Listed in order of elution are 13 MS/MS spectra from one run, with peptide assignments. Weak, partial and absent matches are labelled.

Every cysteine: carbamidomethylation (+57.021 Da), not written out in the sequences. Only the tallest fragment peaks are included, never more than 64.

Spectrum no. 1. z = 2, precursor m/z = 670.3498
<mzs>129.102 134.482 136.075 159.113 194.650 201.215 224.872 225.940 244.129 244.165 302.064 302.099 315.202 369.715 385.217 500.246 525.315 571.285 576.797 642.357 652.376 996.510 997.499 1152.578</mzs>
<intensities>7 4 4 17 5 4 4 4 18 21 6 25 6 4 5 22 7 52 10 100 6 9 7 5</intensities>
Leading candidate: SVGVSDKTASYPK isolated at M+1 [high, 90%]
Calculated mass: 1337.6827 Da
Backbone bonds with an ion: 3 of 12
From protein: Amino acid ABC transporter ATP-binding protein (BSQ49_01035, A0A3S6QLX0)
Protein positions: 125-137
Precursor neutral mass: 1338.685 Da (M+1 peak)
Order not shown by the fragments: S1-V2, V4-Y11, P12-K13
Ions assigned: 244.165 is y2, 244.129 is b3, 159.113 is a2, 576.797 is y11^2, 129.102 is y1-H2O, 1152.578 is y11, 136.075 is imm(Y)

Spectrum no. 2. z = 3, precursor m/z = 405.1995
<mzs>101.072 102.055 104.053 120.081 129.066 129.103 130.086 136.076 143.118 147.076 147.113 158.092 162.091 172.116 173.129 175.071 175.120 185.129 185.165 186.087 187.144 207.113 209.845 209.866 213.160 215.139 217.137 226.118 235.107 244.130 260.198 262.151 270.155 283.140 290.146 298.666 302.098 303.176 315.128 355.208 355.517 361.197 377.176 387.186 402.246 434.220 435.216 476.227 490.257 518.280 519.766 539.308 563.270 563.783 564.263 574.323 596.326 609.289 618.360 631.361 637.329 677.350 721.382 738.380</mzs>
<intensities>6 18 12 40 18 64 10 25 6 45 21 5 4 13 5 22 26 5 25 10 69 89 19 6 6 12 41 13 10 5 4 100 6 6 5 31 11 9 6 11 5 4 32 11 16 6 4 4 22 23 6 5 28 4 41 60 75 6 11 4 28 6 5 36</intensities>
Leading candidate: SSGDKTFLDSR isolated at M+1 [very high, 99%]
Calculated mass: 1211.5782 Da
Backbone bonds with an ion: 8 of 10
From protein: dextransucrase (BSQ49_11535, A0A3S6QRM1)
Protein positions: 866-876
Precursor neutral mass: 1212.577 Da (M+1 peak)
Order not shown by the fragments: G3-K5
Ions assigned: 262.151 is y2, 147.076 is a2, 120.081 is imm(F), 738.380 is y6, 377.176 is y3, 637.329 is y5, 563.270 is y10^2, 175.120 is y1, 175.071 is b2, 490.257 is y4, 519.766 is y9^2, 158.092 is y1-NH3, 476.227 is b9^2

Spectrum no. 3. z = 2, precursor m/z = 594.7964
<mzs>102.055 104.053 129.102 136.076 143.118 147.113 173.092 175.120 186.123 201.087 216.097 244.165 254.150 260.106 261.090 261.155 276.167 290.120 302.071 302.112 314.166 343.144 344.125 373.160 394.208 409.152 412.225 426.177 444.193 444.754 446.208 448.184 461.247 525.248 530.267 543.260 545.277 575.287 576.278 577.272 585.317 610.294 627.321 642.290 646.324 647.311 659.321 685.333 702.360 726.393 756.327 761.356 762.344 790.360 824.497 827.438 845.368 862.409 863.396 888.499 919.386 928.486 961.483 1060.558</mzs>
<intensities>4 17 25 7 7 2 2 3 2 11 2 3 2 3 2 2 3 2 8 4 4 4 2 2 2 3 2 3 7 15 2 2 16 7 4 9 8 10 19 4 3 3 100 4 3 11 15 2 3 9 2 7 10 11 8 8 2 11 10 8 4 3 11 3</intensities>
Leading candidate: AGMTTVPGPSNR isolated at M+1 [very high, 99%]
Calculated mass: 1186.5765 Da
Backbone bonds with an ion: 6 of 11
From protein: Pseudouridine synthase (BSQ49_01350, A0A3S6QM12)
Protein positions: 92-103
Precursor neutral mass: 1187.578 Da (M+1 peak)
Order not shown by the fragments: A1-M3, G8-N11
Ions assigned: 627.321 is y6, 104.053 is imm(M), 726.393 is y7, 543.260 is b6-H2O, 827.438 is y8, 444.193 is b5-H2O, 314.166 is y6^2, 343.144 is b4-H2O, 530.267 is y5, 260.106 is b3, 175.120 is y1, 928.486 is y9, 610.294 is y6-NH3, 254.150 is int VPG, 290.120 is int GMT

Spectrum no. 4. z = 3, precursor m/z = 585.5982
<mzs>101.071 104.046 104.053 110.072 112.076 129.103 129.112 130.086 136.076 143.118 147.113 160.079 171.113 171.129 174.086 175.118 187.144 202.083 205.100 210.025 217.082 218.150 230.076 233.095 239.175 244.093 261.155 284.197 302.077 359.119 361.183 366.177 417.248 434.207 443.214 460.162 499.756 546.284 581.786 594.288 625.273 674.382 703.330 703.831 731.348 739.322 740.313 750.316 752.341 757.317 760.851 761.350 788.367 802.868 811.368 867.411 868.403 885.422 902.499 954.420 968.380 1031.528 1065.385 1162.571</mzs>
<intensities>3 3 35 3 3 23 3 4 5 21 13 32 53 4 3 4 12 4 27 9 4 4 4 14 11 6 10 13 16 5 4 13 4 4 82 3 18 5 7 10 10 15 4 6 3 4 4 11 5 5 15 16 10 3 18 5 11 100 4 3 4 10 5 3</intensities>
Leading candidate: MTDNEMEEVKEAQAK isolated at M+2 [very high, 99%]
Calculated mass: 1751.7706 Da
Backbone bonds with an ion: 11 of 14
From protein: DNA gyrase subunit B (gyrB, A0A3S6QLJ1)
Protein positions: 1-15
Precursor neutral mass: 1753.773 Da (M+2 peak)
Order not shown by the fragments: N4-E5, E8-V9, A12-Q13
Ions assigned: 104.053 is imm(M), 205.100 is a2, 129.103 is y1-H2O, 811.368 is y14^2, 761.350 is y13^2 iso1, 674.382 is y6, 760.851 is y13^2, 233.095 is b2, 147.113 is y1, 1031.528 is y9, 581.786 is y10^2, 703.831 is y12^2 iso1, 546.284 is y5, 359.119 is int DNE, 752.341 is y13-NH3^2, 130.086 is y1-NH3, 417.248 is y4, 902.499 is y8, 703.330 is y12^2, 218.150 is y2, 1162.571 is y10, 802.868 is y14-NH3^2, 101.071 is imm(Q)

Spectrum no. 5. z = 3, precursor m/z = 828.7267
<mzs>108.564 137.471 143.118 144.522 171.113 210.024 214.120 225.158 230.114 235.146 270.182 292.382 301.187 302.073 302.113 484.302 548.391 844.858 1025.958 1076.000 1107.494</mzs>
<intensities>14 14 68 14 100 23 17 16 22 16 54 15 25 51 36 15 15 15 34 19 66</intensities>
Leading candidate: AVVYSM(+15.99)TNEERENPNLFNPSR isolated at M+1 [low, 60%]
Precursor neutral mass: 2483.158 Da (M+1 peak)
Ions assigned: 171.113 is b2, 143.118 is a2, 1107.494 is y18^2, 270.182 is b3, 1025.958 is y17^2

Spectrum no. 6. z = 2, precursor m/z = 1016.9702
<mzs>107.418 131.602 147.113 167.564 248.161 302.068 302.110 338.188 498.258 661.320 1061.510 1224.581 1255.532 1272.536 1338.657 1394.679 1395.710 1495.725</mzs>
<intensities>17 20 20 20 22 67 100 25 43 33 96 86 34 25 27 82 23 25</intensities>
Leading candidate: SSTM(+15.99)NTGLYTAEVYSYTK isolated at M+1 [very high, 99%]
Calculated mass: 2030.9143 Da
Backbone bonds with an ion: 9 of 17
From protein: Xanthine phosphoribosyltransferase (xpt, A0A3S6QMK0)
Protein positions: 84-101
Precursor neutral mass: 2031.926 Da (M+1 peak)
Order not shown by the fragments: S1-N5, G7-L8, T10-E12, S15-Y16
Ions assigned: 1061.510 is y9, 1224.581 is y10, 1394.679 is y12, 498.258 is y4, 1255.532 is b12-NH3, 661.320 is y5, 1272.536 is b12, 1495.725 is y13, 248.161 is y2, 147.113 is y1

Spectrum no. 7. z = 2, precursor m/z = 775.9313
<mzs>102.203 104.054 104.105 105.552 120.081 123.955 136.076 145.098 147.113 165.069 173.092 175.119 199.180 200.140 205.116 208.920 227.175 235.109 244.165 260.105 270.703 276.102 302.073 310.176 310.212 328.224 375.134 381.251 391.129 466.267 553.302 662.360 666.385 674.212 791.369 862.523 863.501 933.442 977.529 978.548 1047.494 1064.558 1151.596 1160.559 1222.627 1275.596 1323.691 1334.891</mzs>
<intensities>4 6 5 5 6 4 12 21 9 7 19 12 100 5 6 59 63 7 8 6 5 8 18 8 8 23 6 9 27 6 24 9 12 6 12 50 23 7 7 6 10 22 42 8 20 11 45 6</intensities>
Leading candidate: LITASSDPVLSGVYK isolated at M+1 [very high, 99%]
Calculated mass: 1548.8399 Da
Backbone bonds with an ion: 10 of 14
From protein: Nicotinate phosphoribosyltransferase (BSQ49_03105, A0A3S6QN32)
Protein positions: 317-331
Precursor neutral mass: 1549.848 Da (M+1 peak)
Order not shown by the fragments: D7-V9, G12-V13
Ions assigned: 199.180 is a2, 227.175 is b2, 1323.691 is y13, 1151.596 is y11, 553.302 is y5, 328.224 is b3, 1064.558 is y10, 145.098 is int TA-CO, 1222.627 is y12, 173.092 is int TA, 136.076 is imm(Y), 666.385 is y6, 147.113 is y1, 381.251 is b4-H2O, 310.212 is b3-H2O, 310.176 is y2, 977.529 is y9, 466.267 is y4

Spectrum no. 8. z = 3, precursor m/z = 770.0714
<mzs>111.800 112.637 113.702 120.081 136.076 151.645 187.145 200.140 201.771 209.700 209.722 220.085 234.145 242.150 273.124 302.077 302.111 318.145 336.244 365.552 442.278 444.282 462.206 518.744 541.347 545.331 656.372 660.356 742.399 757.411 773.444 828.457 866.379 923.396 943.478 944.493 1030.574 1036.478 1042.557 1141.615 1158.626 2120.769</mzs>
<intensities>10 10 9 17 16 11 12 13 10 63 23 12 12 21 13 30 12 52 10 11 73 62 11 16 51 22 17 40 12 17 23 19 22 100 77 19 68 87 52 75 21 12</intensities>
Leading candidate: HGQSEANAAGILQGSLIDTPLSK isolated at M+1 [high, 90%]
Calculated mass: 2306.1866 Da
Backbone bonds with an ion: 10 of 22
From protein: Histidine phosphatase family protein (BSQ49_09980, A0A3Q8CE84)
Protein positions: 9-31
Precursor neutral mass: 2307.192 Da (M+1 peak)
Order not shown by the fragments: H1-A9, G14-L16, P20-L21, S22-K23
Ions assigned: 923.396 is b10, 1036.478 is b11, 1141.615 is y11-NH3, 1030.574 is y10, 444.282 is y4, 660.356 is y6, 773.444 is y7, 545.331 is y5, 866.379 is b9, 242.150 is int LQ, 1158.626 is y11, 518.744 is b11^2, 234.145 is y2, 462.206 is b10^2

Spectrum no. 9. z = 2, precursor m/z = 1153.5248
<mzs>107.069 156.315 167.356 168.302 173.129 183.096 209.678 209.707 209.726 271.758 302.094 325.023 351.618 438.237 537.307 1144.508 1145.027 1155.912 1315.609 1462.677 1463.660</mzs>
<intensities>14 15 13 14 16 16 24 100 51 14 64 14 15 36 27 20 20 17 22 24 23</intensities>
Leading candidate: SLQDEGNVFYSHFEDVYQK isolated at M+1 [low, 60%]
Precursor neutral mass: 2305.035 Da (M+1 peak)
Ions assigned: 438.237 is y3, 537.307 is y4, 1462.677 is y11, 1315.609 is y10, 1144.508 is parent-NH3^2, 173.129 is a2

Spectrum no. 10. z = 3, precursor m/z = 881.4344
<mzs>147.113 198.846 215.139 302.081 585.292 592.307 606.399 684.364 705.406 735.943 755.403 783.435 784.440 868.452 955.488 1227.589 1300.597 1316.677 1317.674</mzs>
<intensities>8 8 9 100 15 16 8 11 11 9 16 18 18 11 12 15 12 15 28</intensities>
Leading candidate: DRDVVVVGGGDSAIEESSYLSQMVK isolated at M+2 [high, 90%]
Calculated mass: 2639.2749 Da
Backbone bonds with an ion: 10 of 24
From protein: Thioredoxin reductase (BSQ49_03090, A0A3S6QMV8)
Protein positions: 144-168
Precursor neutral mass: 2641.281 Da (M+2 peak)
Order not shown by the fragments: D1-V5, G8-A13, E15-S17, S21-V24
Ions assigned: 783.435 is b7, 784.440 is b7 iso1, 592.307 is y5, 1227.589 is b13, 585.292 is b5, 955.488 is y8, 1300.597 is y11, 705.406 is y6, 868.452 is y7, 684.364 is b6, 147.113 is y1

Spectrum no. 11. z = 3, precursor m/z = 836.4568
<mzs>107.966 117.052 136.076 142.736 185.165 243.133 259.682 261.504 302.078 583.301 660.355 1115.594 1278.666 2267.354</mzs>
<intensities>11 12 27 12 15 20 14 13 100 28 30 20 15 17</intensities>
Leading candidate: YLQEHPAVNLILVENIPTVSEK isolated at M+1 [low, 60%]
Precursor neutral mass: 2506.349 Da (M+1 peak)
Ions assigned: 660.355 is y6, 583.301 is b10^2, 136.076 is imm(Y), 1115.594 is y10, 1278.666 is b11

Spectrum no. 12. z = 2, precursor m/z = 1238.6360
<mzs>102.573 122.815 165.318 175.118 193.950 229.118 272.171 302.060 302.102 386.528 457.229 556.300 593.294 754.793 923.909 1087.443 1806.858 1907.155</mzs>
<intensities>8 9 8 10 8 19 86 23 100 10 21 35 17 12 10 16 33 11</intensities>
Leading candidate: DIIDVIPNEFTVDGFDGIKDPR isolated at M+1 [high, 90%]
Calculated mass: 2474.2329 Da
Backbone bonds with an ion: 6 of 21
From protein: Cell division protein FtsA (ftsA, A0A3S6QPR8)
Protein positions: 127-148
Precursor neutral mass: 2475.257 Da (M+1 peak)
Order not shown by the fragments: D1-I2, I3-D4, P7-D20
Ions assigned: 272.171 is y2, 556.300 is b5, 1806.858 is y16, 457.229 is b4, 229.118 is b2, 175.118 is y1

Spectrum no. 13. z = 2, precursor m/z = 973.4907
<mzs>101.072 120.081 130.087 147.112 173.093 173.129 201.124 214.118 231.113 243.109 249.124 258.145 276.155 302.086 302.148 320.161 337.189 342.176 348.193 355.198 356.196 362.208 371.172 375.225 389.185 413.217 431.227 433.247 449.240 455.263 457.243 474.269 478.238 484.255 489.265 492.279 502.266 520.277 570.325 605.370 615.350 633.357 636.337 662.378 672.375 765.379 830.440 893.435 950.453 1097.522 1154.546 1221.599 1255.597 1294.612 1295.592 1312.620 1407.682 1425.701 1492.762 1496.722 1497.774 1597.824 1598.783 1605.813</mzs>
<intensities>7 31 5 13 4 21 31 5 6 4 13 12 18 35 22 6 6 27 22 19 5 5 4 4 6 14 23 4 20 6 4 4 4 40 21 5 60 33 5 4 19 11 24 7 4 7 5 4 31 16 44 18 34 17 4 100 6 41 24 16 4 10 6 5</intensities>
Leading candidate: SLFTALGTGFGQEFNVEK isolated at M+1 [very high, 99%]
Calculated mass: 1943.9629 Da
Backbone bonds with an ion: 16 of 17
From protein: DNA gyrase subunit B (gyrB, A0A3S6QLJ1)
Protein positions: 484-501
Precursor neutral mass: 1944.967 Da (M+1 peak)
Order not shown by the fragments: S1-L2
Ions assigned: 1312.620 is y12, 502.266 is b5-H2O, 1154.546 is y10, 1425.701 is y13, 1255.597 is y11, 520.277 is b5, 120.081 is imm(F), 201.124 is b2, 950.453 is y8, 636.337 is y5, 431.227 is b4-H2O, 302.148 is int FTA-H2O, 348.193 is b3, 173.129 is a2, 489.265 is y4, 449.240 is b4, 615.350 is b6-H2O, 276.155 is y2, 1294.612 is y12-H2O, 1097.522 is y9, 1496.722 is y14, 249.124 is int FT, 147.112 is y1, 258.145 is y2-H2O, 633.357 is b6, 101.072 is imm(Q), 765.379 is y6, 1407.682 is y13-H2O, 231.113 is int FT-H2O, 320.161 is int FTA, 492.279 is a5, 130.087 is y1-NH3, 830.440 is b9-H2O, 362.208 is int LFT, 214.118 is int NV, 433.247 is int LFTA, 375.225 is y3, 1295.592 is y12-NH3, 173.093 is int TA, 605.370 is a6, 672.375 is b7-H2O, 893.435 is y7

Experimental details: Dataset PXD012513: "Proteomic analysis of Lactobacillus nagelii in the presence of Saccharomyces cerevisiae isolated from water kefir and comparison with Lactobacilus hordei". Label-free proteomics of water kefir lactic acid bacteria (Lactobacillus nagelii and Lactobacillus hordei) grown alone or in co-culture with Saccharomyces cerevisiae, to predict metabolic exchange between bacteria and yeast. Cultures were grown in water kefir medium for 10 h in triplicate; this dataset holds a single-culture L. hordei run. Experimental condition: organism: Liquorilactobacillus hordei; strain: TMW 1.1822; material: whole culture cells; treatment: none (single culture); time: 10 hour; medium: water kefir medium. Cleavage enzyme: trypsin. Spectra from Q Exactive HF, fragmentation method HCD.